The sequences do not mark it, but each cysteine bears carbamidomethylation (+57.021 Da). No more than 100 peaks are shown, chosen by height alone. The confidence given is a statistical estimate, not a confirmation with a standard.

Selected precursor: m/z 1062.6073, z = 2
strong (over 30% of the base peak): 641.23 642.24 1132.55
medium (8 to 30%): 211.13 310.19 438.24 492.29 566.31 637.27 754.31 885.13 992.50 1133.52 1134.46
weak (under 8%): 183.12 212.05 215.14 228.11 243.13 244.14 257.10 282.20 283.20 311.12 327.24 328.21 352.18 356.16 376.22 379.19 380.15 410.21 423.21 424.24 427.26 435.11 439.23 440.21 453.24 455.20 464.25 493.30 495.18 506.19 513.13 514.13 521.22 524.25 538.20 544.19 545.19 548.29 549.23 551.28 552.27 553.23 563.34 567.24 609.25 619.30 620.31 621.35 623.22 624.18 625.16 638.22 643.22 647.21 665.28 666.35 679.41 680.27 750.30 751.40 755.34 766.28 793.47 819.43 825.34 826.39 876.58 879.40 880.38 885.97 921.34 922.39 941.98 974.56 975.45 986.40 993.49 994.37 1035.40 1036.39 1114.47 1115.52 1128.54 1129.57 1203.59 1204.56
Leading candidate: EILPLVQQAPPLALPPANDK (confidence 99%)
Elemental formula: C98H162N24O28 | Calculated monoisotopic mass: 2123.1990 Da | Mass error: +0.5 ppm | Bonds covered: 13 of 19 | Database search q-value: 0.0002 | From protein: Integrator complex subunit 4 (IntS4, Q9W3E1) | Residues: 868-887 | Taxon: Drosophila melanogaster
What each peak is:
- 376.22: y3
- 544.19: y5
- 641.23: y6
- 754.31: y7
- 825.34: y8
- 1132.55: y11
- 1203.59: y12
- 885.13: y17²⁺
- 243.13: b2
- 356.16: b3
- 453.24: b4
- 566.31: b5
- 665.28: b6
- 793.47: b7
- 992.50: b9
- 623.22: y6-H2O
- 624.18: y6-NH3
- 435.11: b4-H2O
- 548.29: b5-H2O
- 215.14: a2
- 328.21: a3
- 538.20: a5
- 637.27: a6
- 545.19: y5+i
- 625.16: y6-NH3+i
- 642.24: y6+i
- 755.34: y7+i
- 826.39: y8+i
- 993.49: b9+i
- 1133.52: y11+i
- 1204.56: y12+i

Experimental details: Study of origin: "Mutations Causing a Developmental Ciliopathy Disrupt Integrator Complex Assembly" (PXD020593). Species in the dataset: Drosophila melanogaster and Homo sapiens. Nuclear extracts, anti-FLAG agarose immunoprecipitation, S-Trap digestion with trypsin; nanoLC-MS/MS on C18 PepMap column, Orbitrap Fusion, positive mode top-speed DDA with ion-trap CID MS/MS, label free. The digestion used trypsin. Spectrometer: Orbitrap Fusion. Fragment masses are of low resolution, good to about 0.5 m/z.